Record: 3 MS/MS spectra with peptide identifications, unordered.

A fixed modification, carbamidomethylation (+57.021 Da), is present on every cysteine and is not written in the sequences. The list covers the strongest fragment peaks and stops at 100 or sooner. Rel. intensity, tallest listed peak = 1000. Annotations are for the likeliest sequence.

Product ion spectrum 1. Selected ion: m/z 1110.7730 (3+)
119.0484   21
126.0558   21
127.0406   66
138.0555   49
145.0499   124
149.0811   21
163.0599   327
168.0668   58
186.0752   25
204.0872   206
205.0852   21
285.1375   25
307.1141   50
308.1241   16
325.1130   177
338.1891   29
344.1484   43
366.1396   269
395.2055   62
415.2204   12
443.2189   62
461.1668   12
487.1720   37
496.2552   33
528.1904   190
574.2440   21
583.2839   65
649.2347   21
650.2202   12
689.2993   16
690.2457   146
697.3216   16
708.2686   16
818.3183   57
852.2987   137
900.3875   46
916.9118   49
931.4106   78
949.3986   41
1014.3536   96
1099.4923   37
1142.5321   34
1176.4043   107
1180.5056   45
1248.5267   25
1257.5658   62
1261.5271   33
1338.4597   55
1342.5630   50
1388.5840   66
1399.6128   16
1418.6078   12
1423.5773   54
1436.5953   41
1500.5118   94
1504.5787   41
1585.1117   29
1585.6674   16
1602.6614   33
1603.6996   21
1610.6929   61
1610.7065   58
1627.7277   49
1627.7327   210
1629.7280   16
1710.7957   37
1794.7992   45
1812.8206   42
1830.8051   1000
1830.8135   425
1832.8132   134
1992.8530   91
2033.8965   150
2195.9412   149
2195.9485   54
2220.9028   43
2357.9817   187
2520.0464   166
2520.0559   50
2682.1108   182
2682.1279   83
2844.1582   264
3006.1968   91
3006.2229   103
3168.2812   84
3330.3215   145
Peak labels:
mz,ion
1830.81,Y1
366.14,ox HexHexNAc
204.09,ox HexNAc
528.19,ox Hex2HexNAc
2357.98,Y4
2520.05,Y5
2033.90,Y2
2195.94,Y3
3330.32,precursor
931.41,b8
583.28,y5
395.21,y3
443.22,b4
168.07,ox HexNAc-2H2O
818.32,b7
138.06,ox HexNAc fragment
1627.73,Y0
344.15,b3
1436.60,b13-17
496.26,y4
186.08,ox HexNAc-H2O
574.24,b5
697.32,y6
1399.61,y12
415.22,a4
What it could be:
1) DIDVMDELN(HexNAc2Hex8)STGYR [90%]
Error: -1.1 ppm | Cleavages seen: 9 of 13

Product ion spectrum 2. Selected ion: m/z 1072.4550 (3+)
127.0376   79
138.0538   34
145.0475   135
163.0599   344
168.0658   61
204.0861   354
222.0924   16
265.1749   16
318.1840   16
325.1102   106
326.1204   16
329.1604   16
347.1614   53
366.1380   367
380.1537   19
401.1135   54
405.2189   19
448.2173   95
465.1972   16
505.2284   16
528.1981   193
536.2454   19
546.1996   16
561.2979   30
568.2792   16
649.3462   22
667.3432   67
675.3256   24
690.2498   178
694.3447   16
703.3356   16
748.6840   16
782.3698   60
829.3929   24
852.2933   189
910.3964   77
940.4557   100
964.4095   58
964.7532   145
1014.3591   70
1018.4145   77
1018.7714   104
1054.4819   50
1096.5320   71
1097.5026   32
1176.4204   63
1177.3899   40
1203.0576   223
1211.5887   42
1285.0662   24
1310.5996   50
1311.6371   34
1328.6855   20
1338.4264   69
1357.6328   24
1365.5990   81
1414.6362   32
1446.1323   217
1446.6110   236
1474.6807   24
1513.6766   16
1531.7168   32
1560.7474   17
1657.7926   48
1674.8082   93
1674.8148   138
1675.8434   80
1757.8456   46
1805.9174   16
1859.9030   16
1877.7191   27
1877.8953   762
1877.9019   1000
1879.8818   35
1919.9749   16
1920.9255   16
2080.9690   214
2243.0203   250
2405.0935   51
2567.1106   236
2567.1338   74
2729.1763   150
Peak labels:
mz,ion
1877.90,Y1
366.14,ox HexHexNAc
204.09,ox HexNAc
2243.02,Y3
1203.06,Y4(2+)
2080.97,Y2
528.20,ox Hex2HexNAc
1674.81,Y0
448.22,y4
2567.13,Y5
667.34,b6
168.07,ox HexNAc-2H2O
782.37,b7
347.16,y3
2405.09,Y4
138.05,ox HexNAc fragment
1311.64,b12-17
1097.50,b10-17
561.30,y5
1357.63,y12
649.35,b6-18
405.22,b4
318.18,b3
329.16,y3-18
465.20,SYVD internal
568.28,b5
What it could be:
1) FGLSYVDFAN(HexNAc2Hex7)ITGDR [90%]
Error: +3.0 ppm | Cleavages seen: 8 of 14

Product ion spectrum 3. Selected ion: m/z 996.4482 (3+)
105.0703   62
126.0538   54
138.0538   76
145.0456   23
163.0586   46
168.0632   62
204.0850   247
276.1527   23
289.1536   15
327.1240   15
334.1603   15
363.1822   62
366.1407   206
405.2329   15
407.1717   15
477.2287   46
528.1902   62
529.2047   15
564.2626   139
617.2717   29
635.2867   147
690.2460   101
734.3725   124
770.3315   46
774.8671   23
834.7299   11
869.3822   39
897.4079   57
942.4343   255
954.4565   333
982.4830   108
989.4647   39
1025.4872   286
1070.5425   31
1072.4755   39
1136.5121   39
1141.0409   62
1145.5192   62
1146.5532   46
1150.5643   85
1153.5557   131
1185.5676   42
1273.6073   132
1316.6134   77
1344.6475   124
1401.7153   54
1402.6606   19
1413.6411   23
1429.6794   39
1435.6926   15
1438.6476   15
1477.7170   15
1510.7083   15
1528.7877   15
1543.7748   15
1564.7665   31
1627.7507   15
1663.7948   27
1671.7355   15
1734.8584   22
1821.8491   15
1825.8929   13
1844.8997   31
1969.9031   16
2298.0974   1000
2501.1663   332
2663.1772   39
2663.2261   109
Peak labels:
mz,ion
2298.10,Y1
954.46,y9
2501.17,Y2
1025.49,y10
942.43,Y4(3+)
204.09,ox HexNAc
366.14,ox HexHexNAc
564.26,y5
1153.56,y11
734.37,y7
1344.65,b12-17
2663.23,Y3
1316.61,y12
138.05,ox HexNAc fragment
168.06,ox HexNAc-2H2O
363.18,y3
528.19,ox Hex2HexNAc
477.23,y4
1136.51,y11-17
1429.68,y13
1070.54,b9
276.15,y2
1528.79,y14
1825.89,y17-18
What it could be:
1) HN(HexNAc2Hex3)VTDVLYQAGYVASNSEK [90%]
Error: +1.3 ppm | Cleavages seen: 11 of 18

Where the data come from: Sample origin: Arabidopsis thaliana. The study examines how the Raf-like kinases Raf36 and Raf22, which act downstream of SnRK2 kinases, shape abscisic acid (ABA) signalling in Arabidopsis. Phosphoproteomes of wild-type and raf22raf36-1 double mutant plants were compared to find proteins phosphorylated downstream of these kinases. Digested with trypsin. MS used: TripleTOF 5600.